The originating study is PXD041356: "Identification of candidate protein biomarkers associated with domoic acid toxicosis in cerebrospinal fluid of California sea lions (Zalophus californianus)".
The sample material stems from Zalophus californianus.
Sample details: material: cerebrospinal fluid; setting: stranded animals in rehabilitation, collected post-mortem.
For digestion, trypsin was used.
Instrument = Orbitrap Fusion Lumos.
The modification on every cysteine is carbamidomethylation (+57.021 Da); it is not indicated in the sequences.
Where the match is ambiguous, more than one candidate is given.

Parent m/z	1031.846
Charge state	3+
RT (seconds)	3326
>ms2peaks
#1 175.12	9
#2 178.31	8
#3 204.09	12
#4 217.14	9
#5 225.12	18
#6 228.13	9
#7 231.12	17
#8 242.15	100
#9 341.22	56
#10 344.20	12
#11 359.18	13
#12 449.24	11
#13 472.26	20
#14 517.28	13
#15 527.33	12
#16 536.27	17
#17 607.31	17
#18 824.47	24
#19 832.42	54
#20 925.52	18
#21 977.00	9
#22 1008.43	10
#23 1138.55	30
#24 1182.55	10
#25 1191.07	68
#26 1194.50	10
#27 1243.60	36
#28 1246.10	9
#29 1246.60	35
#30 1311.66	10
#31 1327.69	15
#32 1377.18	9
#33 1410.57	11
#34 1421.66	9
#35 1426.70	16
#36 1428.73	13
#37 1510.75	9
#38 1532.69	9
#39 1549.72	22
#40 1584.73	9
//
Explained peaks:
y5: 449.24
y5++: 225.12
y6 +S: 536.27
y7 +A: 607.31
y9 +PQ: 832.42
y13: 1243.60
y16 +PEN(deam): 1584.73
y19++ +IVR: 977.00
y23++: 1191.07
y25++ +IQ: 1311.66
y26++ +M: 1377.18
y27++ +V: 1426.70
b2 +IQ: 242.15
b3 +V: 341.22
b4 +M: 472.26
y8-H2O++: 359.18
y23-NH3++: 1182.55
y24-H2O++: 1246.10
y24-NH3++: 1246.60
int QV: 228.13
int VM: 231.12
Putative IDs:
#1 IQVMIQPSEDIVRPEN(deam)GPEQPQASGSASK: 0.85
Modifications: deamidation on N16
Calculated mass: 3092.5084 Da
Intensity explained: 68%
Organism: Zalophus californianus
Neutral mass: 3092.516 Da